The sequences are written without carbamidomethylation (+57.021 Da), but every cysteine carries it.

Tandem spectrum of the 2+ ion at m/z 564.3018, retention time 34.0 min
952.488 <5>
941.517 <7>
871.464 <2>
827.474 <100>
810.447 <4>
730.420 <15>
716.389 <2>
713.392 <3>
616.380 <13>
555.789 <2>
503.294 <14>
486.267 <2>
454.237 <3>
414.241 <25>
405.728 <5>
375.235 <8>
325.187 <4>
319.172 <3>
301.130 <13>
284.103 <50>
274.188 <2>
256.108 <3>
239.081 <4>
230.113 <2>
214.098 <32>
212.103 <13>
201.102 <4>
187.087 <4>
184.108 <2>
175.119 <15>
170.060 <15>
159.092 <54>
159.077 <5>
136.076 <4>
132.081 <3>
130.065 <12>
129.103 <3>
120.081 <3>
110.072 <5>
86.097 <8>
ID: WNPNIQTVR
Match confidence: secure, 99%
Modified residues: none
Monoisotopic mass: 1126.5883 Da
Intensity explained: 76%
Bond coverage: 8 of 8
Protein: Large ribosomal subunit protein bL28 (rpmB, Q0RDM4)
Position in protein: 32-40
Organism: Frankia alni
Ion assignments: 86.097 (imm. L/I), 159.092 (imm. W), 175.119 (y1), 184.108 (internal NP-CO), 212.103 (internal NP), 230.113 (internal QT), 274.188 (y2), 284.103 (b2-NH3), 301.130 (b2), 325.187 (internal PNI), 375.235 (y3), 405.728 (y7-NH3++), 414.241 (y7++), 486.267 (y4-NH3), 503.294 (y4), 555.789 (p-NH3++), 616.380 (y5), 713.392 (y6-NH3), 730.420 (y6), 810.447 (y7-NH3), 827.474 (y7), 941.517 (y8)

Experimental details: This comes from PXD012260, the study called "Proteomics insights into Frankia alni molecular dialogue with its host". Organism(s): Frankia alni ACN14a. For digestion, trypsin was used. The data come from Q Exactive.